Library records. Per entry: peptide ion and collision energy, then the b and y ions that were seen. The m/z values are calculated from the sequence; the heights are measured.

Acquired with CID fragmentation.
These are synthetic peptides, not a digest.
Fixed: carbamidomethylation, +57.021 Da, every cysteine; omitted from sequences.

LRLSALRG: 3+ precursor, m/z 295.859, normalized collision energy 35
173.116 [0.120] y3++
192.142 [0.040] b3++
208.634 [0.230] y4++
232.140 [0.160] y2
235.658 [0.310] b4++
252.150 [0.170] y5++
270.192 [0.150] b2
271.176 [0.260] b5++
308.692 [0.090] y6++
327.719 [0.020] b6++
345.224 [1.000] y3
383.277 [0.130] b3
386.743 [0.230] y7++
405.769 [0.020] b7++
416.262 [0.550] y4
470.309 [0.150] b4
503.294 [0.040] y5
541.346 [0.050] b5

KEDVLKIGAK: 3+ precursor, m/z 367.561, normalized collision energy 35
147.113 [0.267] y1
187.090 [0.067] b3++
194.631 [0.267] y4++
258.145 [0.200] b2
275.171 [0.467] y3
315.221 [0.133] y6++
357.213 [0.133] b6++
364.755 [0.133] y7++
373.172 [0.133] b3
388.255 [1.000] y4
413.755 [0.133] b7++
422.269 [0.267] y8++
442.266 [0.067] b8++
472.240 [0.200] b4
477.785 [0.400] b9++
486.790 [1.000] y9++
516.350 [0.600] y5
585.324 [0.267] b5
629.434 [0.133] y6

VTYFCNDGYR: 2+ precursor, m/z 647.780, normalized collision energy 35
201.123 [0.030] b2
338.182 [0.020] y2
364.187 [0.040] b3
392.656 [0.020] y6++
395.204 [0.080] y3
466.190 [0.030] y7++
510.231 [0.050] y4
511.255 [0.060] b4
547.722 [1.000] y8++
598.245 [0.160] y9++
624.274 [0.160] y5
671.286 [0.020] b5
784.304 [0.450] y6
785.329 [0.110] b6
900.356 [0.050] b7
931.373 [0.470] y7
1094.436 [0.390] y8
1120.440 [0.020] b9
1195.484 [0.030] y9

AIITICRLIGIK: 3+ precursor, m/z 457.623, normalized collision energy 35
185.128 [0.060] b2
298.213 [0.010] b3
430.302 [0.020] y4
486.805 [0.020] y8++
537.329 [0.130] y9++
593.871 [1.000] y10++

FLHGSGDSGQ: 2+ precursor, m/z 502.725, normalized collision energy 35
147.076 [0.190] y1
204.098 [0.180] y2
261.160 [0.040] b2
291.130 [0.160] y3
357.664 [0.030] b7++
372.649 [0.030] y8++
398.219 [0.170] b3
401.180 [0.040] b8++
406.157 [0.040] y4
429.691 [0.260] b9++
455.240 [0.060] b4
463.178 [0.090] y5
542.272 [0.100] b5
550.210 [0.040] y6
599.294 [0.070] b6
607.232 [0.140] y7
714.321 [0.430] b7
744.291 [0.150] y8
801.353 [0.450] b8
857.375 [0.150] y9
858.374 [1.000] b9

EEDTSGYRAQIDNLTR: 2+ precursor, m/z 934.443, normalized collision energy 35
503.294 [0.460] y4
618.321 [0.040] y5
619.221 [0.010] b6
625.786 [0.010] b11++
653.847 [0.010] y11++
697.363 [0.040] y12++
731.405 [0.040] y6
740.321 [0.010] b13++
747.887 [1.000] y13++
796.863 [0.030] b14++
805.400 [0.220] y14++
859.463 [0.040] y7
869.921 [0.300] y15++
1009.422 [0.020] b9
1137.481 [0.020] b10
1250.565 [0.020] b11
1365.592 [0.480] b12
1592.719 [0.010] b14
1693.766 [0.020] b15

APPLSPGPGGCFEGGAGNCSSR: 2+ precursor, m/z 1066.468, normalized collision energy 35
379.234 [0.030] b4
466.266 [0.110] b5
509.214 [0.020] y4
563.319 [0.010] b6
620.340 [0.020] b7
623.257 [0.020] y5
680.278 [0.070] y6
751.315 [0.040] y7
756.801 [0.090] y15++
774.414 [0.020] b9
785.312 [0.080] y16++
808.337 [0.040] y8
831.436 [0.010] b10
833.839 [1.000] y17++
865.358 [0.230] y9
877.354 [0.290] y18++
982.423 [0.300] y20++
991.467 [0.030] b11
994.401 [0.050] y10
1030.949 [0.350] y21++
1138.535 [0.020] b12
1141.469 [0.050] y11
1267.578 [0.080] b13
1301.500 [0.030] y12
1324.599 [0.010] b14
1358.521 [0.040] y13
1415.543 [0.020] y14
1452.658 [0.030] b16
1512.595 [0.080] y15
1569.617 [0.070] y16
1666.670 [0.510] y17
1753.702 [0.090] y18
1866.786 [0.010] y19
1963.839 [0.080] y20

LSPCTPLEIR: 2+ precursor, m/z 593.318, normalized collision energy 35
493.260 [1.000] y8++
536.776 [0.020] y9++
627.382 [0.020] y5
728.430 [0.010] y6
985.514 [0.030] y8

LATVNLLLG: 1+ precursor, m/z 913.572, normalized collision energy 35
499.287 [0.048] b5
529.334 [0.048] y5
612.372 [0.167] b6
725.456 [0.667] b7
729.451 [0.048] y7
838.540 [1.000] b8

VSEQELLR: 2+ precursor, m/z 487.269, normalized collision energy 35
175.119 [0.360] y1
187.108 [0.290] b2
288.203 [0.640] y2
316.150 [0.060] b3
329.698 [0.050] y5++
394.219 [0.300] y6++
401.287 [0.390] y3
437.735 [0.350] y7++
444.209 [0.160] b4
530.330 [0.560] y4
573.251 [0.110] b5
658.388 [0.750] y5
686.336 [0.150] b6
787.431 [1.000] y6
799.420 [0.170] b7
874.463 [0.610] y7

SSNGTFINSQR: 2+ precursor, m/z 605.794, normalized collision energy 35
175.119 [0.030] y1
289.114 [0.020] b3
303.178 [0.090] y2
346.136 [0.090] b4
390.210 [0.310] y3
433.230 [0.030] y7++
447.183 [0.170] b5
461.741 [0.020] y8++
504.252 [0.950] y4
518.762 [0.610] y9++
562.278 [0.100] y10++
594.252 [0.080] b6
617.337 [0.700] y5
707.336 [0.160] b7
764.405 [1.000] y6
821.379 [0.090] b8
865.453 [0.230] y7
908.411 [0.030] b9
922.474 [0.350] y8
1036.469 [0.100] b10

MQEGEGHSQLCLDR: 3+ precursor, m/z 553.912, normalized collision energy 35
260.106 [0.120] b2
389.149 [0.050] b3
446.170 [0.010] b4
492.696 [0.020] b9++
543.261 [0.120] y9++
563.261 [0.030] y4
575.213 [0.010] b5
607.783 [0.010] y10++
636.294 [0.270] y11++
676.345 [0.020] y5
700.815 [1.000] y12++
743.308 [0.020] b13++
764.844 [0.160] y13++
891.435 [0.020] y7

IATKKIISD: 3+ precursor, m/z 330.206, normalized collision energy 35
134.045 [0.050] y1
185.128 [0.050] b2
221.077 [0.030] y2
286.176 [0.010] b3
384.771 [0.020] b7++
402.745 [0.270] y7++
414.271 [0.020] b4
428.287 [0.040] b8++
438.263 [1.000] y8++